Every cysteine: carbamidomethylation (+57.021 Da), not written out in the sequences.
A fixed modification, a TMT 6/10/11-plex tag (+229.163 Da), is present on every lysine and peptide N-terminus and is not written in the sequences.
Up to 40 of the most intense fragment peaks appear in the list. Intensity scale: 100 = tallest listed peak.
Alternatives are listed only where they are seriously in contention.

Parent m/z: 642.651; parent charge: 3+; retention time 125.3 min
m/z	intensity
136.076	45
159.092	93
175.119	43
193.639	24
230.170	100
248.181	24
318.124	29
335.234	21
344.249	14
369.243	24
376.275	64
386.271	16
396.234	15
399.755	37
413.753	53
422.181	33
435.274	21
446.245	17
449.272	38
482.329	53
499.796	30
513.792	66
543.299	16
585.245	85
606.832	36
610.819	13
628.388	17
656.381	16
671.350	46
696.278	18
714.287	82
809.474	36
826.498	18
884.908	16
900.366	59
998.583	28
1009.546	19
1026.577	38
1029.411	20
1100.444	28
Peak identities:
- whole tag, 230.17
- Imm-W, 159.09
- y4, 585.25
- y5, 714.29
- b7++, 513.79
- y6, 900.37
- b5++, 413.75
- b2-NH3, 482.33
- b9++, 671.35
- Imm-Y, 136.08
- y1, 175.12
- b6++, 449.27
- b7, 1026.58
- b5-NH3, 809.47
- b8++, 606.83
- y3, 422.18
- y2-NH3, 318.12
- a7, 998.58
- y8, 1100.44
- b1++, 193.64
- y7, 1029.41
- b7-NH3, 1009.55
- b5, 826.50
- y5-H2O, 696.28
- b1, 386.27
Proposed sequence: RLPTEAEWEYSCR
How sure: 0.99
Could also be: none in contention
Modifications: only the fixed ones | Monoisotopic mass: 1924.9304 Da | Share of listed intensity explained: 76% | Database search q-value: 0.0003 | Organism: Homo sapiens | Neutral mass: 1924.931 Da | Residues whose order the peaks leave open: L2-E5, S11-C12

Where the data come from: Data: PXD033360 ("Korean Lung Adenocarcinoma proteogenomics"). In terms of species, the sample is from Homo sapiens. Protease for the digest: trypsin. Recorded with HCD fragmentation (instrument: Q Exactive).